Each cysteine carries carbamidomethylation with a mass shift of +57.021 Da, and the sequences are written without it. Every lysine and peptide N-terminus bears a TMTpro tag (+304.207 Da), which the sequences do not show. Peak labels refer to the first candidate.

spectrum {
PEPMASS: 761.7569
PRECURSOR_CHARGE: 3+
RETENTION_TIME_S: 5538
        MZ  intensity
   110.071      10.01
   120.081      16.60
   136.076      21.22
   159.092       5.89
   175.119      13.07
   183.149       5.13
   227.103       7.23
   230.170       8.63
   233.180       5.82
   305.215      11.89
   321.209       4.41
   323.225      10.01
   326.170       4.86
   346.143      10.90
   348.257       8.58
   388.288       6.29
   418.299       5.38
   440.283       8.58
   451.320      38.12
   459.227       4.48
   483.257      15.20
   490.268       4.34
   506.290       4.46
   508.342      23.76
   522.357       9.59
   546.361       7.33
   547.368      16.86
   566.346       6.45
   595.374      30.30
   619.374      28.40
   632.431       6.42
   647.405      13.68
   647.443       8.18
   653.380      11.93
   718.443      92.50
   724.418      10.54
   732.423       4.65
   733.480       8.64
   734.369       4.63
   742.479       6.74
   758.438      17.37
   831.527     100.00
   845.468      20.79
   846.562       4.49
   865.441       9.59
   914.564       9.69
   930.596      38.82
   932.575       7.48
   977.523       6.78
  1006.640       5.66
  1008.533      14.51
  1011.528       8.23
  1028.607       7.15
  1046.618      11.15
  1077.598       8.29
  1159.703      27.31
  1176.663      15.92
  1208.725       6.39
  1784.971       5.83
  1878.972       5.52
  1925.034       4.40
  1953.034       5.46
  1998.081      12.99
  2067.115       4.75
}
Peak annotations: 451.320 y(1); 508.342 y(2); 595.374 y(3); 758.438 y(4); 845.468 y(5); 1008.533 y(6); 506.290 b(3); 619.374 b(4); 718.443 b(5); 831.527 b(6); 930.596 b(7); 1176.663 b(9); 346.143 int(VMD); 459.227 int(IVMD); 136.076 imm Y; 305.215 tag ion
Top hit: GSGIVIVMDVYSYSGK
Posterior probability: 0.99
Alternatives: none
Modified residues: only the fixed ones
Chemical formula: C91[13C]14H169N19[15N]4O30S
Theoretical neutral mass: 2282.2478 Da
Mass error: +0.5 ppm
Intensity explained: 54%
Bonds covered: 12 of 15
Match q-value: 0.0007
Species: Rattus norvegicus
Order not fixed by the main ion series: G1-G3, M8-D9

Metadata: Sample origin: Rattus norvegicus. The sample: material: hippocampus; time: aged (70 weeks old at start); tmt mix: ethanol gavage and water gavage rats; fraction: 13. Protease for the digest: trypsin. Mass spectrometer: Q Exactive HF.